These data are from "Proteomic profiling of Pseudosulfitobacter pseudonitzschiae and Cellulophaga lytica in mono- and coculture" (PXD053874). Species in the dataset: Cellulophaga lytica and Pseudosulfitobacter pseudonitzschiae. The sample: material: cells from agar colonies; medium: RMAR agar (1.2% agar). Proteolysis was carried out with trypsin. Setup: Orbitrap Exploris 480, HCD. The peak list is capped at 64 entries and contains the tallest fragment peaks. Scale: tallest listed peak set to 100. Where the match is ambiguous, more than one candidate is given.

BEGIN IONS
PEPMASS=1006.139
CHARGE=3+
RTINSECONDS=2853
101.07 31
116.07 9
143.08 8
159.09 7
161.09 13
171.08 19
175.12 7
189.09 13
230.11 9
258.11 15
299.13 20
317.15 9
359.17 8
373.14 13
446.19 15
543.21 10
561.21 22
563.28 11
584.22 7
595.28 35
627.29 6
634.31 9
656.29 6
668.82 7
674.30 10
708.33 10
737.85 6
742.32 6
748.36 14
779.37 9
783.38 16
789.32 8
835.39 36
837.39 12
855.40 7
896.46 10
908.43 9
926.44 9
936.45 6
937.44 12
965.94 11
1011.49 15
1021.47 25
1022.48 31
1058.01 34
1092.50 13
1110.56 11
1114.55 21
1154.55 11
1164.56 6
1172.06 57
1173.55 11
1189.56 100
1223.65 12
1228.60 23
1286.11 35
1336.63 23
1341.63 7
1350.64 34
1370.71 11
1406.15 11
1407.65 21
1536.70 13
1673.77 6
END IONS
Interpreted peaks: immonium Q 101.07 | internal AA 143.08 | immonium W 159.09 | a2 161.09 | b2-H2O 171.08 | y1 175.12 | b2 189.09 | y4-NH3++ 230.11 | internal QE 258.11 | b3-H2O 299.13 | b3 317.15 | internal QED 373.14 | b4 446.19 | b5-H2O 543.21 | b5 561.21 | y5 563.28 | y11++ 595.28 | internal PAWSNA 627.29 | y6 634.31 | b6-H2O 656.29 | y12++ 668.82 | b6 674.30 | y7 748.36 | b7 789.32 | y8 835.39 | y15++ 837.39 | y17++ 908.43 | y18++ 965.94 | y9 1021.47 | y19++ 1022.48 | y20++ 1058.01 | y10 1092.50 | y21++ 1114.55 | y22++ 1172.06 | y11 1189.56 | y23++ 1228.60 | y24++ 1286.11 | y12 1336.63 | y25-H2O++ 1341.63 | y25++ 1350.64 | y26-NH3++ 1406.15 | y14 1536.70 | y15 1673.77
Ranking:
1. STQEDIDLALDAAHEAFPAWSNASATER | very strong, 99%
Monoisotopic mass: 3015.3846 Da
Explained intensity: 79%
Bond coverage: 21 of 27
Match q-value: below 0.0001
Protein match: Aldehyde Dehydrogenase (Celly_1449, F0RIE5)
Species: Cellulophaga lytica
Precursor neutral mass: 3015.395 Da
Stretches of unproven order: S1-T2, E15-A16, S24-E27
Further peaks fit a co-eluting peptide: VNENWFLVDLPGYGYAR (2+), giving y7 783.38 | y8 896.46 | y9 1011.49 | y10 1110.56 | y11 1223.65 | y12 1370.71